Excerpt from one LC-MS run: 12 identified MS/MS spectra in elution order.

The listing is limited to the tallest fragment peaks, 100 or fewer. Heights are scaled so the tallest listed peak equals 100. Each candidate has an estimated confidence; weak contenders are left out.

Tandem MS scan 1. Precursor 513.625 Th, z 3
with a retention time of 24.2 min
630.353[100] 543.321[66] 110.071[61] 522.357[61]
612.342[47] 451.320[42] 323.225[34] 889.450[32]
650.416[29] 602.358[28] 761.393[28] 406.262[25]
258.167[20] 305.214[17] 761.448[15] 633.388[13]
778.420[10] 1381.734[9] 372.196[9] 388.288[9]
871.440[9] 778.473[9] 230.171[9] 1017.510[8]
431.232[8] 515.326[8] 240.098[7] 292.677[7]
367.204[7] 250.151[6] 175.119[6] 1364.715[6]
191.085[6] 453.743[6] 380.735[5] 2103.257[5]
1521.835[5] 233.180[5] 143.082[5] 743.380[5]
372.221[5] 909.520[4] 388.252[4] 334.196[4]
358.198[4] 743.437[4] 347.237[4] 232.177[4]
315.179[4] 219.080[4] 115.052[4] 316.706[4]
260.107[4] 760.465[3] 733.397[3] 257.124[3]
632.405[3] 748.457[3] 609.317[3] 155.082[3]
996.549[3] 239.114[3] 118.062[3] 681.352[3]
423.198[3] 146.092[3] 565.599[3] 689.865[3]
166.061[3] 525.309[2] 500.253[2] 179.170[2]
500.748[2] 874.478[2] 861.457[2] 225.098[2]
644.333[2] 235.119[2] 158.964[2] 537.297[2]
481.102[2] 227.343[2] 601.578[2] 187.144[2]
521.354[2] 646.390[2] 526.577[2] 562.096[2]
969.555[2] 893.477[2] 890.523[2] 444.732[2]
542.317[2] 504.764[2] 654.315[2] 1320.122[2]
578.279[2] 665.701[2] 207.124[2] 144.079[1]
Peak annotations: {"y1": 451.320, "y2": 522.357, "y3": 650.416, "y4": 778.473, "y5": 909.520, "y6": 996.549, "b1": 406.262, "b2": 543.321, "b3": 630.353, "b4": 761.393, "b5": 889.450, "b6": 1017.510, "y3-H2O": 632.405, "y3-NH3": 633.388, "y4-H2O": 760.465, "y4-NH3": 761.448, "b2-H2O": 525.309, "b3-H2O": 612.342, "b4-H2O": 743.380, "b4-H2O 2+": 372.196, "b5-H2O": 871.440, "b6-H2O 2+": 500.253, "b6-NH3 2+": 500.748, "a2": 515.326, "a3": 602.358, "a4": 733.397, "a5": 861.457, "internal-SM-CO": 191.085, "internal-SM": 219.080, "internal-HS": 225.098, "internal-QQ": 257.124, "internal-MQ": 260.107, "H immonium": 110.071, "cleaved tag": 305.214}
Best match: [TMTpro]-THSMQQAK[TMTpro] [99%]
Protein: Oxidation resistance protein 1 (Oxr1, Q4V8B0)
Neutral mass: 1537.853 Da

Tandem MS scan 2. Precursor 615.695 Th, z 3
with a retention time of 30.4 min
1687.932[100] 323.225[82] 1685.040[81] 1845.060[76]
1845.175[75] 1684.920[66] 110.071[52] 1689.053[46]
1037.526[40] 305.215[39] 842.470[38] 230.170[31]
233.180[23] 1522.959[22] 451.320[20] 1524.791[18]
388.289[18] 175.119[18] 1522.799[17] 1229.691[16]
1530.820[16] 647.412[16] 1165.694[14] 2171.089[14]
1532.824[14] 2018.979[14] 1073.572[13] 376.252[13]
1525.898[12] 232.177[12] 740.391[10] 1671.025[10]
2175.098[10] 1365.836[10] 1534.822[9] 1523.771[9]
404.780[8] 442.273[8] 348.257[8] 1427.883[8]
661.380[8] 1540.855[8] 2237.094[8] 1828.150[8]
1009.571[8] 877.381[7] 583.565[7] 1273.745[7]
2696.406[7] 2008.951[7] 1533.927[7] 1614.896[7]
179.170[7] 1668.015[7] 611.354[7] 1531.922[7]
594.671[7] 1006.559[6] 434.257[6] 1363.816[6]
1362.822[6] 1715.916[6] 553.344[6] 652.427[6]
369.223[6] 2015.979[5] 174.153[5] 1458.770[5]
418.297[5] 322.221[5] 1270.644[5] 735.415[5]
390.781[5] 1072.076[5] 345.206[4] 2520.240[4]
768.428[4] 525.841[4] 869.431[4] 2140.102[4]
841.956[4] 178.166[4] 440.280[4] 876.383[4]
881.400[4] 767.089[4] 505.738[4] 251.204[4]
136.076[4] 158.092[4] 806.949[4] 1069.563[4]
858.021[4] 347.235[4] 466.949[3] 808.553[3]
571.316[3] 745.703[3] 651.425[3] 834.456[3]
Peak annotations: {"y1": 451.320, "y2": 611.354, "y3": 740.391, "y4": 869.431, "y6": 1037.526, "y7 2+": 735.415, "b1": 376.252, "b2": 808.553, "b2 2+": 404.780, "b5 2+": 553.344, "a1": 348.257, "prec": 1845.060, "cleaved tag": 305.215}
Best match: [TMTpro]-AK[TMTpro]PAEEC[Carbamidomethyl]K[TMTpro] [90%]
Protein: Membrane-associated guanylate kinase, WW and PDZ domain-containing protein 2 (Magi2, O88382)
Neutral mass: 1844.063 Da

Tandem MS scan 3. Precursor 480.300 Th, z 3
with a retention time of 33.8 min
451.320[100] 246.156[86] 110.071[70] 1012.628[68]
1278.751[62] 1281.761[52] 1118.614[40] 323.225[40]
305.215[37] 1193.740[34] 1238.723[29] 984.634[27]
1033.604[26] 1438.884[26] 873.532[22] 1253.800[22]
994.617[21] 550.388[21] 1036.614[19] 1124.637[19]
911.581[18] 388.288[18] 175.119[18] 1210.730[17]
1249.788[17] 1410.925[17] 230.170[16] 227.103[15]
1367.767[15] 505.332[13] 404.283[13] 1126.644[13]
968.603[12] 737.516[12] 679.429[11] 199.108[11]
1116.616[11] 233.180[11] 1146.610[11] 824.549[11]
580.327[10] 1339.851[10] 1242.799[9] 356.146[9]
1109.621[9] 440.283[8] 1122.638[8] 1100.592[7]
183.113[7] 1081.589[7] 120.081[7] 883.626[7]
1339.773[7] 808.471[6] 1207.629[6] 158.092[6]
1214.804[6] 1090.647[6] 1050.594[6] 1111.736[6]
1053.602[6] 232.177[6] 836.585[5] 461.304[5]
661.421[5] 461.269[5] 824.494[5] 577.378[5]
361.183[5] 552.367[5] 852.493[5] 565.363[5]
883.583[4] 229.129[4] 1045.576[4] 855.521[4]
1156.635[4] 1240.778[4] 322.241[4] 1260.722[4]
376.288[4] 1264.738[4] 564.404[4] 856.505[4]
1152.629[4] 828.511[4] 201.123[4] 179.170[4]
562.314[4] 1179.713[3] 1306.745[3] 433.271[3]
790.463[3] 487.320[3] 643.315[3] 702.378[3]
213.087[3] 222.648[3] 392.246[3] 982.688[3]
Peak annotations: {"y1": 175.119, "y2": 246.156, "y3": 361.183, "y6": 702.378, "b1": 737.516, "b2": 836.585, "b5": 1193.740, "y1-NH3": 158.092, "y2-NH3": 229.129, "prec": 1438.884, "cleaved tag": 305.215}
Best match: [TMTpro]-K[TMTpro]VLEDAR [90%]
Protein: Similar to human chromosome 1 open reading frame 50 (C5h1orf50, D4A7G9)
Neutral mass: 1437.878 Da

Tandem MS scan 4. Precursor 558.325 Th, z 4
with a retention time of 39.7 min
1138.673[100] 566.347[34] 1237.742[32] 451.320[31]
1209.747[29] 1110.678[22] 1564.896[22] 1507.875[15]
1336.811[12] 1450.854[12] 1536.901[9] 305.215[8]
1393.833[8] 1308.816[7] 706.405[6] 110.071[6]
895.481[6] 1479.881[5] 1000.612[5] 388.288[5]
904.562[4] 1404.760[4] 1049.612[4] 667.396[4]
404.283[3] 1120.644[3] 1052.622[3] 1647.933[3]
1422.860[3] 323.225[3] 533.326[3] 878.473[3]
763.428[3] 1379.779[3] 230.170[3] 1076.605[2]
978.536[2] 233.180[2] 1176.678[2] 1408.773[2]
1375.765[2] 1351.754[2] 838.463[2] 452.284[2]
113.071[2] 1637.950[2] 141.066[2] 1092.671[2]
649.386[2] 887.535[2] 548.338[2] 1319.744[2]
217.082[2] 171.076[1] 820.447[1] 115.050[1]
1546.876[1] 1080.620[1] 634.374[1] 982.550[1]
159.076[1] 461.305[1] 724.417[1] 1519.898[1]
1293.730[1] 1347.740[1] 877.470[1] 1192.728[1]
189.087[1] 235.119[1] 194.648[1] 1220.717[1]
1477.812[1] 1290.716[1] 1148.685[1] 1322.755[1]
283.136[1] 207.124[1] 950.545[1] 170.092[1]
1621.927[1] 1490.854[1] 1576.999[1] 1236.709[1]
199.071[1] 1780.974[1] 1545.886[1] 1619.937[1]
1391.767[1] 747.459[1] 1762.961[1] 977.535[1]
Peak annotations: {"y1": 451.320, "y2": 566.347, "y3": 667.396, "y4": 724.417, "y6": 838.463, "y7": 895.481, "b1": 404.283, "b2": 533.326, "b3": 634.374, "b4": 747.459, "b5 2+": 452.284, "b6": 1000.612, "y2-H2O": 548.338, "y3-H2O": 649.386, "y4-H2O": 706.405, "y5-H2O": 763.428, "y6-H2O": 820.447, "y7-H2O": 877.470, "b7-NH3": 1120.644, "b13-H2O": 1545.886, "b13-NH3": 1546.876, "H immonium": 110.071, "cleaved tag": 305.215}
Best match: [TMTpro]-VETLRPHVVGGGGTDK[TMTpro] [99%]
Protein: Serine/threonine-protein kinase MARK2 (Mark2, O08679)
Neutral mass: 2229.271 Da

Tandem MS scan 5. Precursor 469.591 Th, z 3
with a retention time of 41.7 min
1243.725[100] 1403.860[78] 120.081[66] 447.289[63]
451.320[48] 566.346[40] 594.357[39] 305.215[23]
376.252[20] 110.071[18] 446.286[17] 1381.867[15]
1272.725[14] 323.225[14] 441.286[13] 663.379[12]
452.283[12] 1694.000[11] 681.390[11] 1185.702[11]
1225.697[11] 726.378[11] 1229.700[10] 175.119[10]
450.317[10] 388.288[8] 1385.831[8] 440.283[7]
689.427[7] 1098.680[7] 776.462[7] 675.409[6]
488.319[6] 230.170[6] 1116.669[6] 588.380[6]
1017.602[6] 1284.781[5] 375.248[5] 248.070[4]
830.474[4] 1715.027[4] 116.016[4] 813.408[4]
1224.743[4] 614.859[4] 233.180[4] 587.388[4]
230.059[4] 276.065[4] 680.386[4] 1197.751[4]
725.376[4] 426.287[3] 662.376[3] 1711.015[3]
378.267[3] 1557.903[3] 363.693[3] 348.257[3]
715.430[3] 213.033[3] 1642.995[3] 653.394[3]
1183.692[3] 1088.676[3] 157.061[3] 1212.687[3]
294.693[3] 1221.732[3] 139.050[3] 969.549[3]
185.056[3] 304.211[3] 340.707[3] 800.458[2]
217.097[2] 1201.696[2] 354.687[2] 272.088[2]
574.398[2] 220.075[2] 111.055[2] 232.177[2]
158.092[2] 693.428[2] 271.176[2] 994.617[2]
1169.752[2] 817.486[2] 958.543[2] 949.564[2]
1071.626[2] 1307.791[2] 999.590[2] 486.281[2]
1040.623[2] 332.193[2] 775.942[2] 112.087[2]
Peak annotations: {"y1": 451.320, "y2": 566.346, "y3": 726.378, "y3 2+": 363.693, "y4": 813.408, "b1": 376.252, "b2": 447.289, "b3": 594.357, "b4": 681.390, "y3-H2O 2+": 354.687, "b4-H2O": 663.379, "a1": 348.257, "a4": 653.394, "F immonium": 120.081, "cleaved tag": 305.215}
Best match: [TMTpro]-AAFSC[Carbamidomethyl]DK[TMTpro] [99%]
Neutral mass: 1405.751 Da

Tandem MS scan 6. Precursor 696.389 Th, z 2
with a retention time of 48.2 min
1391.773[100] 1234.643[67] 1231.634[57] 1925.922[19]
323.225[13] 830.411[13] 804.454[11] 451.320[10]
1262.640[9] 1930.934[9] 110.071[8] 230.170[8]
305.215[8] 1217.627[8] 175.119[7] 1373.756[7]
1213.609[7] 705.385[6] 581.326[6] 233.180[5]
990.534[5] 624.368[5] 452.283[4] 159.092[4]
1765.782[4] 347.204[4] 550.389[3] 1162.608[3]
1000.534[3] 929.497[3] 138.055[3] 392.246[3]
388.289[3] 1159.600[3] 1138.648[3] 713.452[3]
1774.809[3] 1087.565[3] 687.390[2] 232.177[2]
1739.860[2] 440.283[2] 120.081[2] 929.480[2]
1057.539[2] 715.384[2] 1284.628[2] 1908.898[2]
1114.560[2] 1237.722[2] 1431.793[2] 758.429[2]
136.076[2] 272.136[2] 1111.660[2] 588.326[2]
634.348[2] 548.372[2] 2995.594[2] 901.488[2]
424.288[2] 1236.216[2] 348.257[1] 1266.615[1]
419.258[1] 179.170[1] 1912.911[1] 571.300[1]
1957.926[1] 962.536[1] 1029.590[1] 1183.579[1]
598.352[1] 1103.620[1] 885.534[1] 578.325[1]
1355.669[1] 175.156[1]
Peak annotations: {"y1": 175.119, "y4": 588.326, "y5": 687.390, "y6": 758.429, "y8": 929.497, "y9": 1000.534, "b1": 392.246, "b4": 634.348, "b5": 705.385, "b6": 804.454, "b7": 990.534, "b8": 1103.620, "y2-NH3": 272.136, "y4-NH3": 571.300, "a7": 962.536, "prec": 1391.773, "W immonium": 159.092, "cleaved tag": 305.215}
Best match: [TMTpro]-SAGNAVWLNR [90%]
Protein: Tyrosine--tRNA ligase, mitochondrial (Yars2, Q5I0L3)
Neutral mass: 1390.763 Da

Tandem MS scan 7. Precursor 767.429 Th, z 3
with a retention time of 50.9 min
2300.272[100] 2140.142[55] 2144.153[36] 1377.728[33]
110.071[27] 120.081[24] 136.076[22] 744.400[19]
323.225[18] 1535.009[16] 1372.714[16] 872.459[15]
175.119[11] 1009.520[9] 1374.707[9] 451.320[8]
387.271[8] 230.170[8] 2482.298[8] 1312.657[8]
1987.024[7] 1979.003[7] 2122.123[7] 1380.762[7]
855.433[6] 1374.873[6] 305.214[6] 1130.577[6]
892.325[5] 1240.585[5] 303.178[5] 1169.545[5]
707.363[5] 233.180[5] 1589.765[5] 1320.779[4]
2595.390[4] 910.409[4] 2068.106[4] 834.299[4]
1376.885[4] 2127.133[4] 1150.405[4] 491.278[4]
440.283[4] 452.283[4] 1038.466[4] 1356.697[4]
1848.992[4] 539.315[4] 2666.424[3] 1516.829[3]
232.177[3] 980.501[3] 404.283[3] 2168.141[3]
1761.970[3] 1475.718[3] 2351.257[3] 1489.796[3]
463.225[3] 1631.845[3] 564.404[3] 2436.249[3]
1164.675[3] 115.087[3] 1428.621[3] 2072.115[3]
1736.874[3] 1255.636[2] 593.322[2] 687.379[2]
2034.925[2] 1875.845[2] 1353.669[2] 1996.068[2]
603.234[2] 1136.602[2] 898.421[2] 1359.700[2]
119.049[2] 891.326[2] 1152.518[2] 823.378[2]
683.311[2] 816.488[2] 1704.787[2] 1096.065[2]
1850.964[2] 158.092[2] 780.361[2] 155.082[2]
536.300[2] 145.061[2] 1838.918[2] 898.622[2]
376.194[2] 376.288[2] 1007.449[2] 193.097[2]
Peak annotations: {"y1": 451.320, "y2": 564.404, "y8": 1164.675, "y9": 1320.779, "y13": 1761.970, "y14": 1848.992, "b1": 452.283, "b2": 539.315, "b6": 980.501, "b7": 1136.602, "b13": 1736.874, "prec": 2300.272, "F immonium": 120.081, "cleaved tag": 305.214}
Best match: [TMTpro]-FSPTQDRPESSTVLK[TMTpro] [90%]
Protein: Serine/arginine repetitive matrix 2 (Srrm2, A0A8I6A2Y2)
Neutral mass: 2299.265 Da

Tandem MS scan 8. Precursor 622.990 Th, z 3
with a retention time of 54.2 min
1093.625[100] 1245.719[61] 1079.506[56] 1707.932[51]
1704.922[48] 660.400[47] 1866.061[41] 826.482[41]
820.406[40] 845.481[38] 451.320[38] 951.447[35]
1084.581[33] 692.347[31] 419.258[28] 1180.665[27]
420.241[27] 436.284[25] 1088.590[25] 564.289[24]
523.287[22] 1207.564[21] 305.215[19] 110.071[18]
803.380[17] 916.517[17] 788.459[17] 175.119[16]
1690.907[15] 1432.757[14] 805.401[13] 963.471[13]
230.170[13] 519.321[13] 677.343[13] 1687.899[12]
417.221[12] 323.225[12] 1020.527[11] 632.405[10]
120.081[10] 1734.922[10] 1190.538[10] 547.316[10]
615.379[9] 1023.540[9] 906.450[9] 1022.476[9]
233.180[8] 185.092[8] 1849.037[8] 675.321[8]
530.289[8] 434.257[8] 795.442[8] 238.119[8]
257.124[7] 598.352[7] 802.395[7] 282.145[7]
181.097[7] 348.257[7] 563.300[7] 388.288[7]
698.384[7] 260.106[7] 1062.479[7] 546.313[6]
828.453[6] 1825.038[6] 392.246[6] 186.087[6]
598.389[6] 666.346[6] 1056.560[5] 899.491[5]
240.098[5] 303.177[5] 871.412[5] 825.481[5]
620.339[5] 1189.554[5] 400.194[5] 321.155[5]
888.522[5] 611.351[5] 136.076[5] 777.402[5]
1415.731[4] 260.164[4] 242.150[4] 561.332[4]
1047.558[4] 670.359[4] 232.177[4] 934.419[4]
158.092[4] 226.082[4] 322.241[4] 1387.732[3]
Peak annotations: {"y1": 175.119, "y2": 303.177, "y3": 417.221, "y4": 564.289, "y5": 692.347, "y6": 820.406, "y7": 951.447, "y8": 1022.476, "y9": 1079.506, "y10": 1207.564, "b1": 419.258, "b2": 547.316, "b3": 660.400, "b4": 788.459, "b5": 845.481, "b6": 916.517, "b7": 1047.558, "y1-NH3": 158.092, "y3-NH3": 400.194, "y5-NH3": 675.321, "y6-NH3": 803.380, "y7-NH3": 934.419, "y9-NH3": 1062.479, "y10-NH3": 1190.538, "b2-NH3": 530.289, "b5-NH3": 828.453, "b6-NH3": 899.491, "a2": 519.321, "a3": 632.405, "a6": 888.522, "internal-QGA": 257.124, "internal-GAM": 260.106, "F immonium": 120.081, "cleaved tag": 305.215}
Best match: [TMTpro]-NQLQGAMQQFNQR [99%]
Neutral mass: 1865.948 Da

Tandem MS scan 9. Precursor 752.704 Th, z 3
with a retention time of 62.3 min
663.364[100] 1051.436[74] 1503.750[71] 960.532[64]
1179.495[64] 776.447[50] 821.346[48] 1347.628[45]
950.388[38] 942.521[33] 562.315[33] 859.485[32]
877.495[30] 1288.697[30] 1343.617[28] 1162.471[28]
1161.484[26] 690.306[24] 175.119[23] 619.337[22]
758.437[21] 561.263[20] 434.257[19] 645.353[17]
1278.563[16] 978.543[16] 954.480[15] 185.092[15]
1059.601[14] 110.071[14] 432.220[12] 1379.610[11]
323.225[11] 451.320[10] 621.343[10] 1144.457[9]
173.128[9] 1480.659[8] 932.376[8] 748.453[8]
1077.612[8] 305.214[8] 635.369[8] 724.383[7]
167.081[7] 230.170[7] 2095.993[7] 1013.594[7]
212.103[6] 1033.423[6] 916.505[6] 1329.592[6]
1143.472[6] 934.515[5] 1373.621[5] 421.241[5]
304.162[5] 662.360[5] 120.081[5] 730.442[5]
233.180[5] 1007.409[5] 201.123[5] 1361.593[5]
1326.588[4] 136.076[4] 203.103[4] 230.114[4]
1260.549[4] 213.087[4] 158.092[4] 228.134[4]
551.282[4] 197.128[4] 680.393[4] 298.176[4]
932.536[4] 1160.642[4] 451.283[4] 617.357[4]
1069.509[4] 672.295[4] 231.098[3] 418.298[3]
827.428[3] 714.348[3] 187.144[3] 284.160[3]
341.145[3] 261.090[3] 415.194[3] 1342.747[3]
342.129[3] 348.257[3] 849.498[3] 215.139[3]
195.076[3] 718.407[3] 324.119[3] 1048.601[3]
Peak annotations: {"y1": 175.119, "y2": 304.162, "y3": 432.220, "y4": 561.263, "y5": 690.306, "y6": 821.346, "y7": 950.388, "y8": 1051.436, "y9": 1179.495, "y10": 1278.563, "y11": 1379.610, "y12": 1480.659, "b1": 434.257, "b2": 562.315, "b3": 663.364, "b4": 776.447, "b5": 877.495, "b6": 978.543, "b7": 1077.612, "y1-NH3": 158.092, "y3-NH3": 415.194, "y5-H2O": 672.295, "y7-H2O": 932.376, "y8-H2O": 1033.423, "y9-H2O": 1161.484, "y9-NH3": 1162.471, "y10-H2O": 1260.549, "y11-H2O": 1361.593, "b3-H2O": 645.353, "b4-H2O": 758.437, "b5-H2O": 859.485, "b6-H2O": 960.532, "b7-H2O": 1059.601, "b9-H2O": 1288.697, "a3": 635.369, "a4": 748.453, "a5": 849.498, "internal-TV-CO": 173.128, "internal-TT-H2O": 185.092, "internal-TL-CO": 187.144, "internal-TL-H2O": 197.128, "internal-TV": 201.123, "internal-TT": 203.103, "internal-QT-H2O": 212.103, "internal-TE-H2O": 213.087, "internal-TL": 215.139, "internal-VQ": 228.134, "internal-QT": 230.114, "internal-TE": 231.098, "internal-EM": 261.090, "cleaved tag": 305.214}
Best match: [TMTpro]-EQTLTTVQTEMEEQER [99%]
Protein: Golgin B1 (Golgb1, G3V6A8)
Neutral mass: 2255.090 Da

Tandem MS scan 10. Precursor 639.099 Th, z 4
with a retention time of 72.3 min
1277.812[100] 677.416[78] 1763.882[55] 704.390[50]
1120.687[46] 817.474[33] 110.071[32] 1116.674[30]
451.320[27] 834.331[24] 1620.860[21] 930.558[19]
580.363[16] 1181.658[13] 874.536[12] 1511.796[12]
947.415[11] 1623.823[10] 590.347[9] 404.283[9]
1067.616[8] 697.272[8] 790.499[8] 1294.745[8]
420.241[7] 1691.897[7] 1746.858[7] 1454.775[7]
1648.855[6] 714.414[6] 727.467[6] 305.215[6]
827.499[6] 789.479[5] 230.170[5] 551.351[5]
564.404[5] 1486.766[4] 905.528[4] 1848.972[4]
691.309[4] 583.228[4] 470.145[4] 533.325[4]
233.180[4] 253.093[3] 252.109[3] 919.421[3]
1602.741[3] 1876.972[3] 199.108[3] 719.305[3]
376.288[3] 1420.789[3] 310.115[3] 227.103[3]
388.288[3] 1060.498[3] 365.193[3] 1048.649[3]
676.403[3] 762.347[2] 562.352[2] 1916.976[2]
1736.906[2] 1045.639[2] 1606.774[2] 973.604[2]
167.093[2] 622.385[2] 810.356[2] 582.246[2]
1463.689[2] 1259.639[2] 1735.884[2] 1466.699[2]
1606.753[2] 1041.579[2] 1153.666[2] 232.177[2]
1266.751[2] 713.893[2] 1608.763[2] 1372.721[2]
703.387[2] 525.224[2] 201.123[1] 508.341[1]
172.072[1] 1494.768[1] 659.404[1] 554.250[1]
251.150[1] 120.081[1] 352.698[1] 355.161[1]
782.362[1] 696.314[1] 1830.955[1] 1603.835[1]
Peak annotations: {"y1": 451.320, "y2": 580.363, "y3": 677.416, "y4": 790.499, "y5": 905.528, "y8": 1259.639, "y9": 1372.721, "y10": 1486.766, "y11": 1623.823, "y12": 1736.906, "b1": 420.241, "b2": 533.325, "b3": 590.347, "b4": 704.390, "b5": 817.474, "b6": 930.558, "b7": 1067.616, "b8": 1181.658, "b9": 1294.745, "b10": 1454.775, "b11": 1511.796, "b12": 1648.855, "b13": 1763.882, "b14": 1876.972, "y3-H2O": 659.404, "b11-NH3": 1494.768, "b13-NH3": 1746.858, "a3": 562.352, "a5": 789.479, "a8": 1153.666, "a9": 1266.751, "a12": 1620.860, "a13": 1735.884, "a14": 1848.972, "internal-GN": 172.072, "internal-PE-CO": 199.108, "internal-PE": 227.103, "internal-IH": 251.150, "internal-HN": 252.109, "internal-HD": 253.093, "internal-GHD": 310.115, "internal-IHN": 365.193, "internal-C[Carbamidomethyl]GHD": 470.145, "internal-HNLC[Carbamidomethyl]": 525.224, "H immonium": 110.071, "cleaved tag": 305.215}
Best match: [TMTpro]-DLGNIIHNLC[Carbamidomethyl]GHDLPEK[TMTpro] [99%]
Protein: Phosphoinositide 3-kinase regulatory subunit 4 (Pik3r4, P0C0R5)
Neutral mass: 2552.367 Da

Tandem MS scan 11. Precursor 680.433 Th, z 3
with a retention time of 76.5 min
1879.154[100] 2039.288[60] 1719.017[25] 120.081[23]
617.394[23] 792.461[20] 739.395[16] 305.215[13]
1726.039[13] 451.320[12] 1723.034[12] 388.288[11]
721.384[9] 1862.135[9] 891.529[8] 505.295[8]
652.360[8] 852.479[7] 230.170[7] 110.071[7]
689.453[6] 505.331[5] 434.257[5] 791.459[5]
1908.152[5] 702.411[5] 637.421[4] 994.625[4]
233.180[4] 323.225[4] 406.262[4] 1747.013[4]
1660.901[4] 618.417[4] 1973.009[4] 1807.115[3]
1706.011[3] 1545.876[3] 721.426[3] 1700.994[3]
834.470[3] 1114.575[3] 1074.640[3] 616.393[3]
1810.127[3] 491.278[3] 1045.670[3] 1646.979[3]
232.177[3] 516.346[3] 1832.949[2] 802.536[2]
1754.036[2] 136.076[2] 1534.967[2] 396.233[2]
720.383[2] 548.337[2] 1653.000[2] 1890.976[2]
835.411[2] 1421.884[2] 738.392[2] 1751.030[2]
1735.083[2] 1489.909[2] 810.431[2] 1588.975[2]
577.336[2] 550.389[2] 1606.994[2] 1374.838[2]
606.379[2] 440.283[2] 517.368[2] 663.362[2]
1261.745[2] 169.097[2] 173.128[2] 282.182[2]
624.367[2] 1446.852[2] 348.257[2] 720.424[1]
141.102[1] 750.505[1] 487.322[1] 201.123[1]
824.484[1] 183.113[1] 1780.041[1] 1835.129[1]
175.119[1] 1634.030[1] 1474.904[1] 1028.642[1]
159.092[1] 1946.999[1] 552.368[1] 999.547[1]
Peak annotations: {"y1": 451.320, "y2": 550.389, "y3": 637.421, "y4": 750.505, "y6": 994.625, "y10": 1421.884, "y11": 1534.967, "y12": 1634.030, "b1": 406.262, "b2": 505.331, "b3": 618.417, "b4": 689.453, "b5": 802.536, "b7": 1045.670, "b11": 1489.909, "b12": 1588.975, "y5-H2O 2+": 440.283, "b2-H2O": 487.322, "b7-NH3": 1028.642, "prec": 2039.288, "F immonium": 120.081, "cleaved tag": 305.215}
Best match: [TMTpro]-TVLAISRPFISVK[TMTpro] [90%]
Protein: Caytaxin (Atcay, Q1M168)
Neutral mass: 2038.277 Da

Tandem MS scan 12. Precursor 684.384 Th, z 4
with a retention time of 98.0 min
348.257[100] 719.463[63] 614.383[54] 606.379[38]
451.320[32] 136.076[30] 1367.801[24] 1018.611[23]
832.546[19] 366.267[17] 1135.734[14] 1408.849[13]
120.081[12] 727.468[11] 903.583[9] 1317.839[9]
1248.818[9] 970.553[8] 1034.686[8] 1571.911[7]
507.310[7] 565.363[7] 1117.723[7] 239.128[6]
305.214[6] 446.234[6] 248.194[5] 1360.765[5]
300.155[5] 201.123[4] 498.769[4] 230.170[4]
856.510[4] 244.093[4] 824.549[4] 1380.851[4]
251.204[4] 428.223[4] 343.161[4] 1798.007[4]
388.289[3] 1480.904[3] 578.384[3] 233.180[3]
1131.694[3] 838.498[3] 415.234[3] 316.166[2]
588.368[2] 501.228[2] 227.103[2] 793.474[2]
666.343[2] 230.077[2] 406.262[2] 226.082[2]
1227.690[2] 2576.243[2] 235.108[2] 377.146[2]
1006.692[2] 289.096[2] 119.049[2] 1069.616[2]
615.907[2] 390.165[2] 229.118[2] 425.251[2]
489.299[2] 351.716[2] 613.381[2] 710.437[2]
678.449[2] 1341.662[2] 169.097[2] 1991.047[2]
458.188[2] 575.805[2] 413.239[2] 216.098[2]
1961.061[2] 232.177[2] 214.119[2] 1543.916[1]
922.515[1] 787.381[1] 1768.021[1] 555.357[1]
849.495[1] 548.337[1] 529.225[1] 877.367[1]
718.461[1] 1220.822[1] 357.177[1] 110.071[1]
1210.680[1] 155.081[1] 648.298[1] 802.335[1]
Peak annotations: {"y1": 451.320, "y2": 614.383, "y3": 727.468, "y4": 856.510, "y5": 970.553, "y6": 1069.616, "y8": 1227.690, "b1": 406.262, "b2": 507.310, "b3": 606.379, "b4": 719.463, "b5": 832.546, "b6": 903.583, "b7": 1018.611, "b8": 1131.694, "b10": 1360.765, "y3-NH3": 710.437, "y4-H2O": 838.498, "b2-H2O": 489.299, "b3-H2O": 588.368, "b16-NH3": 1991.047, "a3": 578.384, "internal-TV": 201.123, "internal-VN": 214.119, "internal-NE-CO": 216.098, "internal-NE-H2O": 226.082, "internal-DI": 229.118, "internal-ND": 230.077, "internal-NE": 244.093, "internal-LAD": 300.155, "internal-DIN": 343.161, "internal-NEI": 357.177, "internal-NDF": 377.146, "internal-LLAD": 413.239, "internal-DIND": 458.188, "F immonium": 120.081, "Y immonium": 136.076, "cleaved tag": 305.214}
Best match: [TMTpro]-TTVLLADINDFGTVNEIYK[TMTpro] [99%]
Neutral mass: 2733.507 Da

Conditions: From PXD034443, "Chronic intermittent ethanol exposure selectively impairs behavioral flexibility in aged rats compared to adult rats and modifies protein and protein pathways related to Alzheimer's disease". The sample was sourced from Rattus norvegicus. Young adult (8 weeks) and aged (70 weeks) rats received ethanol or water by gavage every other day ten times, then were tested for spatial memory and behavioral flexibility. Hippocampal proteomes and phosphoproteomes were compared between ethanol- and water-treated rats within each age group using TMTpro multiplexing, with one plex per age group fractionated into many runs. Conditions of this sample: material: hippocampus; time: aged (70 weeks old at start); tmt mix: ethanol gavage and water gavage rats; fraction: 6. Proteins were proteolysed with trypsin. Which instrument? Q Exactive HF.